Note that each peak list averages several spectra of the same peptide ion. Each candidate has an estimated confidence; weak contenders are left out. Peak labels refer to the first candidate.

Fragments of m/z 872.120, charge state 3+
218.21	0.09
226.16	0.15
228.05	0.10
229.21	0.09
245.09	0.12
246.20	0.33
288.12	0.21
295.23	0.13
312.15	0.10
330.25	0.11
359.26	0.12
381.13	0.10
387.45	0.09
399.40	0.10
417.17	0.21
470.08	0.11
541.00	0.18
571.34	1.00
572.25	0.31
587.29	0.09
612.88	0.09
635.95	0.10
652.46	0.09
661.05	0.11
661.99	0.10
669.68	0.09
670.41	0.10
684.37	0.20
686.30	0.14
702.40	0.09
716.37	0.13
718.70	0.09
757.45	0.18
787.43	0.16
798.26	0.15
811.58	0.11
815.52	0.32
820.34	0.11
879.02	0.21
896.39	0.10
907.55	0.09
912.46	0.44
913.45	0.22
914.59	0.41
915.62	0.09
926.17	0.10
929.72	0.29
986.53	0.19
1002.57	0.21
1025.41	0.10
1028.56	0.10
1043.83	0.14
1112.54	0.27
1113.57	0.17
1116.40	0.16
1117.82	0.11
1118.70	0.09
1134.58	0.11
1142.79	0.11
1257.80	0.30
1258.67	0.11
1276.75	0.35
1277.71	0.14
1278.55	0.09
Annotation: y2+ +AK 218.21, y7+ 757.45, y9+ +TK 986.53, y11+ +GV 1142.79, y12+ +N(deam) 1257.80, b3+ +DGD 288.12, b4+ +E 417.17, b18++ 929.72, b22++ 1134.58, b13-H2O++ 670.41, y12+ isotope 1258.67
Rank 1: DGDELDITGNLTLN(deam)GVTKPVTLEAK (65%); else DGDELDITGDLTLNGVTKPVTLEAK (20%)

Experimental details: Sample organism: Escherichia coli. Dissociation method: HCD. Fragment m/z values are accurate only to about 0.5.